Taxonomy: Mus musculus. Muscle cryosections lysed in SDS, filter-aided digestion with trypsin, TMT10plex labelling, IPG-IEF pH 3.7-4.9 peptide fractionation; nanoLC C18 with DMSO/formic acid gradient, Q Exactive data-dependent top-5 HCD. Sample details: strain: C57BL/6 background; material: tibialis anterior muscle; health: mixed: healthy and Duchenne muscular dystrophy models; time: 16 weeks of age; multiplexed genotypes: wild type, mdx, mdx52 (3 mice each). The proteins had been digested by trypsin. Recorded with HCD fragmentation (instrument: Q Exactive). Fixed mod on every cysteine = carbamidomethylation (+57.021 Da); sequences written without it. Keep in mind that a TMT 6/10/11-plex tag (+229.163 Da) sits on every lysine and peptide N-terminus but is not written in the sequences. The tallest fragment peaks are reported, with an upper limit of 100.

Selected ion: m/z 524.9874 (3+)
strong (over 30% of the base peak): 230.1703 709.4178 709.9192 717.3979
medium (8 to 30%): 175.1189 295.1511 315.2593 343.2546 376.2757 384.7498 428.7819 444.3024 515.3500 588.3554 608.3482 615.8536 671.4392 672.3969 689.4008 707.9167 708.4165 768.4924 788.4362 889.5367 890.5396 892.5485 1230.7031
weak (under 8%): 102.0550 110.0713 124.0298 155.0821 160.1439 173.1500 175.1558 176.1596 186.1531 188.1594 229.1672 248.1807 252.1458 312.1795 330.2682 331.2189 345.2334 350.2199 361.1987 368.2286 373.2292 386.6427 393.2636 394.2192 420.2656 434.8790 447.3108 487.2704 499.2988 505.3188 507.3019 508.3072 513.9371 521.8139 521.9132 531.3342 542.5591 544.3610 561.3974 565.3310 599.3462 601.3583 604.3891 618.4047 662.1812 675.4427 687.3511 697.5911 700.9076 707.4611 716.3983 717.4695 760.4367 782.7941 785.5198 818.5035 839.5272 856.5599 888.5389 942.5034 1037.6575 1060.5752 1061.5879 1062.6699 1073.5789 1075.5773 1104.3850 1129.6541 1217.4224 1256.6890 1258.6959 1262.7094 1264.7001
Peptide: LTSGEAPGVRK
P(correct): 99%
Modified residues: only the fixed ones; Formula: C63[13C]8H123N17[15N]2O20; Precursor mass error: +0.2 ppm; Matched intensity: 49%; Cleavages seen: 8 of 10; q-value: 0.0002; Protein: Titin (Ttn, A2ASS6); Position in protein: 32316-32326; Observed mass: 1571.940 Da; Residues whose order the peaks leave open: P7-G8, V9-R10
Identified fragments: 102.0550 -> imm E, 230.1703 -> whole tag, 315.2593 -> a1, 343.2546 -> b1, 376.2757 -> y1, 384.7498 -> y5-NH3 2+, 393.2636 -> y5 2+, 420.2656 -> y6-NH3 2+, 428.7819 -> y6 2+, 444.3024 -> b2, 515.3500 -> y2-NH3, 521.8139 -> y8 2+, 531.3342 -> b3, 565.3310 -> y9 2+, 588.3554 -> b4, 599.3462 -> b10 2+, 615.8536 -> y10 2+, 671.4392 -> y4-NH3, 689.4008 -> a5, 717.3979 -> b5, 760.4367 -> a6, 768.4924 -> y5-NH3, 785.5198 -> y5, 788.4362 -> b6, 839.5272 -> y6-NH3, 856.5599 -> y6, 942.5034 -> b8, 1129.6541 -> y9, 1230.7031 -> y10